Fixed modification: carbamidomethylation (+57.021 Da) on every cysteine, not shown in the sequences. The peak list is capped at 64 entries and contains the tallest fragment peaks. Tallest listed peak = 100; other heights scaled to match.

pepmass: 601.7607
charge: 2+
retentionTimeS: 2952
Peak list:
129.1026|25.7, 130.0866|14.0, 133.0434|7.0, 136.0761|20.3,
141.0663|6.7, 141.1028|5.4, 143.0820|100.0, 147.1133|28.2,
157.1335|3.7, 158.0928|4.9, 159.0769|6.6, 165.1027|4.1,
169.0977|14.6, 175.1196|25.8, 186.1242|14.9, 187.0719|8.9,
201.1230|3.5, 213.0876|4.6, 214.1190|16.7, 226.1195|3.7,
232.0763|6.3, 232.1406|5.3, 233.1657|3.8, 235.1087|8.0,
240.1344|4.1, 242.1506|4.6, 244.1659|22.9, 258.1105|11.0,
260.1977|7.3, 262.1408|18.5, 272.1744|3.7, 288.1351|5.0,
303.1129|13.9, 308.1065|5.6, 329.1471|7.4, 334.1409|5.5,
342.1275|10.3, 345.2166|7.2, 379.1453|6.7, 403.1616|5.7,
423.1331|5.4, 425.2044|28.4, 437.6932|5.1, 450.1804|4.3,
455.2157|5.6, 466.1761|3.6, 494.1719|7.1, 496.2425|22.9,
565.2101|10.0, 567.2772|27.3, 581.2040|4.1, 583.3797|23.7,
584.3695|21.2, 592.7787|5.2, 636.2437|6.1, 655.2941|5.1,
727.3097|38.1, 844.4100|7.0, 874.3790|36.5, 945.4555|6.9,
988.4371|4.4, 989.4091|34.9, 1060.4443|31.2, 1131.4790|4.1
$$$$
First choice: AAADFCAAYDK (confidence 99%)
Modified residues: only the fixed ones; Precursor error: -0.4 ppm; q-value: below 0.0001; Protein: ATP-citrate synthase (A0A8R2R5N8); Protein positions: 931-941; Protein's organism: Bombyx mori; Observed mass: 1201.507 Da
Peaks accounted for: 147.11 (y1); 262.14 (y2); 425.20 (y3); 496.24 (y4); 567.28 (y5); 727.31 (y6); 874.38 (y7); 437.69 (y7++); 989.41 (y8); 1060.44 (y9); 1131.48 (y10); 143.08 (b2); 214.12 (b3); 329.15 (b4); 636.24 (b6); 129.10 (y1-H2O); 130.09 (y1-NH3); 186.12 (a3); 159.08 (AD-CO internal); 187.07 (AD internal); 232.08 (CA internal); 235.11 (AY internal); 258.11 (AAD internal); 303.11 (CAA internal); 308.11 (FC internal); 334.14 (ADF internal); 379.15 (FCA internal); 423.13 (DFC internal); 450.18 (FCAA internal); 466.18 (CAAY internal); 494.17 (ADFC internal); 133.04 (imm. C(cam)); 136.08 (imm. Y)

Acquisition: The biological source of the sample is Bombyx mori. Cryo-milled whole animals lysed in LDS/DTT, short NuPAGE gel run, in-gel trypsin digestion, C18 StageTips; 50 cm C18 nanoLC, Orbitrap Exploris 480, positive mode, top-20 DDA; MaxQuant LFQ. Recorded for this sample: material: whole animal; time: pupa, day 3 post-pupation; stage: pupa. The proteins underwent trypsin digestion. Precursors were fragmented using HCD; instrument: Orbitrap Exploris 480.